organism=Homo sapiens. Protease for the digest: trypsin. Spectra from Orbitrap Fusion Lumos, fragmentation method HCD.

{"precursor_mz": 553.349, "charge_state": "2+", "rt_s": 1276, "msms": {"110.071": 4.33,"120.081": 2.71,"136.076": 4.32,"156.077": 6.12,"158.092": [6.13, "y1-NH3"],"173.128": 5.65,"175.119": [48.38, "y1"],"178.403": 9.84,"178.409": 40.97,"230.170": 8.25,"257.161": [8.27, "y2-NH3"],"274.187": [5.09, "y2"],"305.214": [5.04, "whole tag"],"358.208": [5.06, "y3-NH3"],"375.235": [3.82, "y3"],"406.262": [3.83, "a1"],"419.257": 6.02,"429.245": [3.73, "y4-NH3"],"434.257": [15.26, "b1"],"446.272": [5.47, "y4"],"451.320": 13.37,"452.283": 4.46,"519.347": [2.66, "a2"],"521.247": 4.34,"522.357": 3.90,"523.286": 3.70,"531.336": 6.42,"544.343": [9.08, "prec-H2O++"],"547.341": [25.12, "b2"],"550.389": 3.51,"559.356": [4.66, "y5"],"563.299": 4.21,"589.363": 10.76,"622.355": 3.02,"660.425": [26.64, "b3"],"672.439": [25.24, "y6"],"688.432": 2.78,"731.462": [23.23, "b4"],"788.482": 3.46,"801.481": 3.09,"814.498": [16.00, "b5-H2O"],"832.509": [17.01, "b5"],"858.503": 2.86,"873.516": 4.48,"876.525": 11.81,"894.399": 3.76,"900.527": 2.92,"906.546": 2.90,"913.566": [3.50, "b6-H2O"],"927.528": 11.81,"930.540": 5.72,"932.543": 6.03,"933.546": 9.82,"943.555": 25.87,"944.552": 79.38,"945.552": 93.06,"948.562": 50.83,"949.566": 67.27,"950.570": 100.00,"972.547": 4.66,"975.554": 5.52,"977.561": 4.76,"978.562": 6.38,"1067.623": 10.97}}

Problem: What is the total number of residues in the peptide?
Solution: The peptide is 7 residues long.

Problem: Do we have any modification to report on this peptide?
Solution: Yes, the following: a TMTpro tag on the N-terminus.

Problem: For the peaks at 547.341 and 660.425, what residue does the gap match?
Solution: A difference of 113.084 is observed; it matches leucine or isoleucine (L/I), residue mass 113.084.

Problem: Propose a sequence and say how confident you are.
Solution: [TMTpro]-ELIATVR [99%]

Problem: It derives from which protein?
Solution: Flotillin-2 (FLOT2, Q14254), residues 281 to 287.

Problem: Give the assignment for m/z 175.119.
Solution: The peak at m/z 175.119 is the ion y1, which here means the last residue (R), charge 1+.

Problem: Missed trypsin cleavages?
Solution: None were missed.

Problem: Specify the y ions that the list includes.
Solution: y1, y2, y3, y4, y5 and y6.